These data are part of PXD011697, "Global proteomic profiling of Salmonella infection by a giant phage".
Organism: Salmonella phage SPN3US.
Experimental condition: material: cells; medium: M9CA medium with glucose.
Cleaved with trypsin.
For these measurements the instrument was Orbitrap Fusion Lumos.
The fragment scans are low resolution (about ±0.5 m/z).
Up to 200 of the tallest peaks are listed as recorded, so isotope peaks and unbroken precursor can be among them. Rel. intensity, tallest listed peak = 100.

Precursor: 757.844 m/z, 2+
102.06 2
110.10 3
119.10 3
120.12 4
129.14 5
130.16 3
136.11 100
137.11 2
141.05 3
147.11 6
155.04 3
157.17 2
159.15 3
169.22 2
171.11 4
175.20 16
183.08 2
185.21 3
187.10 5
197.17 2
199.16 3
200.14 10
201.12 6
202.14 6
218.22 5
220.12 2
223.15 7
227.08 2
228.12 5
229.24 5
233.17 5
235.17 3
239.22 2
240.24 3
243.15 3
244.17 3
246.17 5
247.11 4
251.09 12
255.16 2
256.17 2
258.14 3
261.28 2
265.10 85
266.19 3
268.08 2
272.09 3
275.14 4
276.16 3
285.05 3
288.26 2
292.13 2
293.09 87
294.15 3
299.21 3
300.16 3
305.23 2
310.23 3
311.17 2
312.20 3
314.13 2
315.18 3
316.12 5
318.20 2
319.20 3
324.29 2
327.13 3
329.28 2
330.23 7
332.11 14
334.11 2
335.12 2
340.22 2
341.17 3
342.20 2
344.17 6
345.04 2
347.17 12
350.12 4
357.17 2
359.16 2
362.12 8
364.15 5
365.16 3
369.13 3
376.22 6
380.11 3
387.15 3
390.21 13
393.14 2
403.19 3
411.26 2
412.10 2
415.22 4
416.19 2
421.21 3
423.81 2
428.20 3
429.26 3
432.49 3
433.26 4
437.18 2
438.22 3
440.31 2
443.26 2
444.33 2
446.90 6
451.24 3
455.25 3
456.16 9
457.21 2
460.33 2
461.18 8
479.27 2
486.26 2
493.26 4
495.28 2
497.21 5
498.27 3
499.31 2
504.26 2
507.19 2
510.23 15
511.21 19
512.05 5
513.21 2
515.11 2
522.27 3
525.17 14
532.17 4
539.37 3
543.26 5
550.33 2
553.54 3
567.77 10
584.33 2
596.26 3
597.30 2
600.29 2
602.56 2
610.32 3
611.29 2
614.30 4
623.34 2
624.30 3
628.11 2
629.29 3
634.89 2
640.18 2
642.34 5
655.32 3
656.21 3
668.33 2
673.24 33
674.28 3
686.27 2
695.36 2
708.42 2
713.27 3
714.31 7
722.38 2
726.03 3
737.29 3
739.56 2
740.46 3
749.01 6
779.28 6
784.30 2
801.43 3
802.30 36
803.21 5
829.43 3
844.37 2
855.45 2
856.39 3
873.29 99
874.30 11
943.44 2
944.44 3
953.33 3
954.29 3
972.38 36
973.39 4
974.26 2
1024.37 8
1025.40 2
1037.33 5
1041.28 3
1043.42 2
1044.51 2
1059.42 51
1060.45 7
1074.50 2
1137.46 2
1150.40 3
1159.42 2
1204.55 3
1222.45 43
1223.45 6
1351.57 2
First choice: YEYSVAEYYTAR - 0.99
Modifications: none | Molecular formula: C70H95N15O23 | Explained intensity: 47% | Cleavages seen: 11 of 11 | Observed mass: 1513.673 Da
Peak assignments:
y_1	175.20
y_2	246.17
y_3	347.17
y_4	510.23
y_5	673.24
y_6	802.30
y_7	873.29
y_8	972.38
y_9	1059.42
y_10	1222.45
y_11	1351.57
b_2	293.09
b_3	456.16
b_6	713.27
y_2-H2O	228.12
y_5-NH3	656.21
y_6-H2O	784.30
b_4-H2O	525.17
b_5-H2O	624.30
b_9-H2O	1150.40
a_2	265.10
b_3 iso1	457.21
y_5 iso1	674.28
y_6 iso1	803.21
y_7 iso1	874.30
y_8 iso1	973.39
y_9 iso1	1060.45
y_10 iso1	1223.45